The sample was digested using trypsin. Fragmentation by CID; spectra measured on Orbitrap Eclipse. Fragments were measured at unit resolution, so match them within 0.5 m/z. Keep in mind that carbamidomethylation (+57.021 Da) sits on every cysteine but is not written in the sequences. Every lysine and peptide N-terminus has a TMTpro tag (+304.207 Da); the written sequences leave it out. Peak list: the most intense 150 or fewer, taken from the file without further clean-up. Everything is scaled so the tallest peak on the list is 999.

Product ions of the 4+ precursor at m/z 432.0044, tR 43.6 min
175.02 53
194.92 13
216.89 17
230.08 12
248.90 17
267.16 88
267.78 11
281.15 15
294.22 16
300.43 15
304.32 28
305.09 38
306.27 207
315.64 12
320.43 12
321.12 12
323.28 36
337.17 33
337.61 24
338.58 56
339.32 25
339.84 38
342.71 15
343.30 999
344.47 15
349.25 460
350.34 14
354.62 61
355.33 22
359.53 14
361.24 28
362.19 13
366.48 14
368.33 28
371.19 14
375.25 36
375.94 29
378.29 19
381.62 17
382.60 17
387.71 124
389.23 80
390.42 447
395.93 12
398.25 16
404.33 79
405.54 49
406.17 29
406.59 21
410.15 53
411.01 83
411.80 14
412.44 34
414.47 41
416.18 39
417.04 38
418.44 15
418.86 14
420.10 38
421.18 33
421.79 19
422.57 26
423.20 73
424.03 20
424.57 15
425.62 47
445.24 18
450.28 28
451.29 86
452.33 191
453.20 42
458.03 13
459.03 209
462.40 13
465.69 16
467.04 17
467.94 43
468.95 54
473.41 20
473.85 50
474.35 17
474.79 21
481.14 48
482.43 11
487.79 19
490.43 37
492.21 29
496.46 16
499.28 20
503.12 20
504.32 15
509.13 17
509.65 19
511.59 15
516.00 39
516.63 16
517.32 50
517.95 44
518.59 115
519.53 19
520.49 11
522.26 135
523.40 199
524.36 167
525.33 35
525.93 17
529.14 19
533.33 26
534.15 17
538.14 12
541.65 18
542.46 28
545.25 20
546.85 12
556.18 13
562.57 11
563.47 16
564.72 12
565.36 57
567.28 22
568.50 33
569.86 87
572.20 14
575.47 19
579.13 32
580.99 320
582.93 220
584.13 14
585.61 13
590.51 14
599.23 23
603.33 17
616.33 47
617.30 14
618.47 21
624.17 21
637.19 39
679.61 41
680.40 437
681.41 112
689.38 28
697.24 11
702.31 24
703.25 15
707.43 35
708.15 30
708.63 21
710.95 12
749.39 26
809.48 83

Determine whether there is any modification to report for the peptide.
Negative.

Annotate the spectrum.
306.27: y5^3, 349.25: y6^3, 387.71: y7^3, 390.42: y4^2, 452.33: b1, 453.20: b1 isotope, 459.03: y5^2, 523.40: y6^2, 565.36: b2, 580.99: y7^2, 680.40: b3, 681.41: b3 isotope, 809.48: b4

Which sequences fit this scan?
FIDEHATKR - 0.99